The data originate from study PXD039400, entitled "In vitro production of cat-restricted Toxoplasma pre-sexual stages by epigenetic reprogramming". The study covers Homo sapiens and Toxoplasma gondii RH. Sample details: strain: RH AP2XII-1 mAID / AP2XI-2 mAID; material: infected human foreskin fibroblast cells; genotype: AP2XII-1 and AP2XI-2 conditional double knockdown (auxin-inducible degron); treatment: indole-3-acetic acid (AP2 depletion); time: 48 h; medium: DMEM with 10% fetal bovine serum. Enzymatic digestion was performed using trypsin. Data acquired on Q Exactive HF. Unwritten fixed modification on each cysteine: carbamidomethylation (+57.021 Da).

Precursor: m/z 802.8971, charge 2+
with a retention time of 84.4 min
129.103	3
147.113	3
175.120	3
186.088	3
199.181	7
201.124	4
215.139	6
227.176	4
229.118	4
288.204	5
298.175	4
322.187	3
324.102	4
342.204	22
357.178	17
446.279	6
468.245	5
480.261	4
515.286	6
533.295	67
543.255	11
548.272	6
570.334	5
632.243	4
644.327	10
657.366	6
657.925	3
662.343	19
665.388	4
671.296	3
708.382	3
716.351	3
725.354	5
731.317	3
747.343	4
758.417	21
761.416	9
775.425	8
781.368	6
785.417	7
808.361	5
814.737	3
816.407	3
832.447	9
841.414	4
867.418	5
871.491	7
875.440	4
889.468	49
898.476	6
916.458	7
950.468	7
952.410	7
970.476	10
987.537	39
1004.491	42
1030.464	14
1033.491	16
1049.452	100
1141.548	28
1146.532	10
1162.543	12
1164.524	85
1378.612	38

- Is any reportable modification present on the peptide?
  None to report.

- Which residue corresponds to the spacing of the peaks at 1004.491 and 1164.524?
  Subtraction gives 160.033, which matches the residue mass of cysteine (C) with carbamidomethylation (160.031).

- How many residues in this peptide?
  It has 15 residues.

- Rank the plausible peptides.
  - LLDVCDGGLEPSTTK (99%)

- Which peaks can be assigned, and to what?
  y1-H2O = 129.103; y1 = 147.113; a2 = 199.181; internal LD-CO = 201.124; b2 = 227.176; internal LD = 229.118; b3 = 342.204; internal GGLE = 357.178; y5-H2O = 515.286; y5 = 533.295; y6-H2O = 644.327; y6 = 662.343; y7 = 775.425; y8 = 832.447; y9 = 889.468; y10 = 1004.491; y11 = 1164.524; y13 = 1378.612

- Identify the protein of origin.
  Cyclin-dependent kinase 2 homolog (BN1205_071520, A0A0F7V6V4, Toxoplasma gondii), residues 89 to 103.

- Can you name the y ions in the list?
  y1, y5, y6, y7, y8, y9, y10, y11 and y13.